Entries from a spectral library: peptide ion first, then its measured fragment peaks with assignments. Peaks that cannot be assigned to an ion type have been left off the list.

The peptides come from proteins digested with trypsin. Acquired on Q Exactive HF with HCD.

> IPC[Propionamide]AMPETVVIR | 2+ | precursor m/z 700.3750
m_z: 102.0552; relInt: 21; annotation: imm E | m_z: 175.1188; relInt: 33; annotation: y1 | m_z: 183.1489; relInt: 14; annotation: a2 | m_z: 343.1421; relInt: 40; annotation: internal-PC[Propionamide]A | m_z: 474.1806; relInt: 14; annotation: internal-PC[Propionamide]AM | m_z: 643.8286; relInt: 16; annotation: y11++ | m_z: 666.3126; relInt: 20; annotation: b6-H2O | m_z: 813.4814; relInt: 100; annotation: y7 | m_z: 944.5233; relInt: 28; annotation: y8 | m_z: 1015.5584; relInt: 45; annotation: y9 |
m_z: 1189.6055; relInt: 35; annotation: y10
Match confidence: fairly high, 90%